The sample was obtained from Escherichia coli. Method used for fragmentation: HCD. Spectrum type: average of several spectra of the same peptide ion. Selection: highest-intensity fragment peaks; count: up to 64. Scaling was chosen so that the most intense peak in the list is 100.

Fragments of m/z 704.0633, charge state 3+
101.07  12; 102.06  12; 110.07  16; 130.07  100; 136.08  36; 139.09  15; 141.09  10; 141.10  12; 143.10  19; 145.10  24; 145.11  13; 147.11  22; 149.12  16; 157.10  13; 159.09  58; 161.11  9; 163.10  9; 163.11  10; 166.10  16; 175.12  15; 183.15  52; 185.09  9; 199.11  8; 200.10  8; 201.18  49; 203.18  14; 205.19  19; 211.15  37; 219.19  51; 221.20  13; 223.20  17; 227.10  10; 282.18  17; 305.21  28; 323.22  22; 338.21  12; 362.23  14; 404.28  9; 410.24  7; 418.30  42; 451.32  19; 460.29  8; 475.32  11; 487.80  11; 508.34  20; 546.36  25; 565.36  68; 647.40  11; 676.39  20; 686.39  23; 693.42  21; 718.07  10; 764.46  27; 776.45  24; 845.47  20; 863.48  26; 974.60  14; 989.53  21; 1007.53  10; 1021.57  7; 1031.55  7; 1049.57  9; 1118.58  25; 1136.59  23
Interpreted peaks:
565.36,y3
159.09,immonium W
418.30,b1
305.21,whole tag
764.46,y5
863.48,b5
546.36,b2
1118.58,b7-H2O
776.45,b4
1136.59,b7
693.42,y4
845.47,b5-H2O
508.34,y2
676.39,y4-NH3
451.32,y1
282.18,int. PLA
974.60,y7
101.07,immonium Q
102.06,immonium E
647.40,b3
487.80,y7++
1049.57,b6
1031.55,b6-H2O
1021.57,a6
410.24,int. PLAQ
Rank 1: (+304.21)-IQTESWSPLAQGGK(+304.21)
Match probability: 0.99
PTMs: an iTRAQ 8-plex tag on the N-terminus and an iTRAQ 8-plex tag on K14; Calculated mass: 2109.1680 Da; Cleavages seen: 12 of 13; Stretches of unproven order: P8-L9